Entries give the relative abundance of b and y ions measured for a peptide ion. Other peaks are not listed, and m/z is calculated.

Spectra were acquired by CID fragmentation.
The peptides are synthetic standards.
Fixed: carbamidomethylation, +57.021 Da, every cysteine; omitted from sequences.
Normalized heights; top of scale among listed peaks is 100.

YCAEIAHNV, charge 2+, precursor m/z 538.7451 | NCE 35
232.129:2(y2) 277.158:2(y5^2) 324.101:56(b2) 369.188:8(y3) 377.198:3(y7^2) 395.138:9(b3) 423.184:13(b7^2) 440.225:100(y4) 457.213:7(y8^2) 480.206:38(b8^2)
524.181:7(b4) 553.309:9(y5) 637.265:6(b5) 682.352:14(y6) 708.302:3(b6) 753.389:59(y7) 845.361:2(b7) 913.420:2(y8) 959.404:1(b8)

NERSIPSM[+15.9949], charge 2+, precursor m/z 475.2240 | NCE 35
166.053:11(y1) 244.093:1(b2) 244.117:1(b4^2) 253.085:3(y2) 349.185:3(b6^2) 350.138:92(y3) 392.701:1(b7^2) 400.194:2(b3) 418.203:1(y7^2) 463.222:1(y4)
487.226:1(b4) 550.254:1(y5) 600.310:100(b5) 697.363:2(b6) 706.355:3(y6) 784.395:11(b7) 835.398:1(y7)

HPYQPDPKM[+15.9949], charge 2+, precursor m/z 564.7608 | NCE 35
166.053:2(y1) 235.119:20(b2) 294.148:1(y2) 302.144:1(y5^2) 312.150:1(b5^2) 366.173:1(y6^2) 391.201:100(y3) 398.182:1(b3) 418.190:1(b7^2) 482.238:2(b8^2)
496.231:13(y8^2) 506.228:1(y4) 526.241:2(b4) 603.281:4(y5) 623.294:1(b5) 731.339:1(y6) 738.321:57(b6) 835.373:2(b7) 894.403:16(y7) 963.468:3(b8)
991.455:2(y8)

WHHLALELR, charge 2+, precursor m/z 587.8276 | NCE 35
175.119:3(y1) 288.203:13(y2) 301.187:2(y5^2) 323.166:1(b5^2) 324.146:65(b2) 357.729:3(y6^2) 417.246:6(y3) 426.259:9(y7^2) 444.230:3(b7^2) 461.204:11(b3)
494.788:16(y8^2) 500.772:6(b8^2) 530.330:9(y4) 574.288:7(b4) 601.367:10(y5) 645.326:3(b5) 714.451:16(y6) 758.410:3(b6) 851.510:100(y7) 887.452:11(b7)
988.569:1(y8) 1000.536:3(b8)

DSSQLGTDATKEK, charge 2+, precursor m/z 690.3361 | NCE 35
203.066:2(b2) 276.155:4(y2) 290.098:1(b3) 346.185:1(y6^2) 404.250:4(y3) 418.157:8(b4) 425.219:1(y8^2) 481.761:1(y9^2) 505.298:7(y4) 531.241:16(b5)
545.791:8(y10^2) 576.335:23(y5) 588.262:2(b6) 589.307:29(y11^2) 617.283:1(b12^2) 632.823:69(y12^2) 792.410:12(y7) 804.337:4(b8) 849.431:100(y8) 875.374:2(b9)
962.515:42(y9) 976.422:3(b10) 1090.574:4(y10) 1104.517:2(b11) 1177.606:2(y11) 1233.559:10(b12)

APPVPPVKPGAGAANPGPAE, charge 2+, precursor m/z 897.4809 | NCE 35
266.150:1(b3) 316.150:7(y3) 365.218:13(b4) 373.172:3(y4) 462.271:1(b5) 470.225:71(y5) 559.324:1(b6) 570.332:1(b13^2) 584.267:9(y6) 605.851:1(b14^2)
618.323:1(y14^2) 655.305:1(y7) 658.392:5(b7) 662.872:1(b15^2) 711.399:2(b16^2) 715.375:69(y16^2) 726.342:1(y8) 739.909:9(b17^2) 783.363:2(y9) 786.487:6(b8)
788.436:1(b18^2) 813.436:8(y18^2) 823.954:24(b19^2) 854.400:1(y10) 861.962:12(y19^2) 883.540:1(b9) 911.422:1(y11) 940.561:1(b10) 1008.474:11(y12) 1011.599:3(b11)
1068.620:2(b12) 1136.569:5(y13) 1139.657:5(b13) 1210.694:15(b14) 1235.638:1(y14) 1324.737:100(b15) 1332.691:3(y15) 1421.790:1(b16) 1429.743:53(y16) 1478.811:5(b17)
1528.812:1(y17) 1625.865:6(y18) 1722.917:1(y19)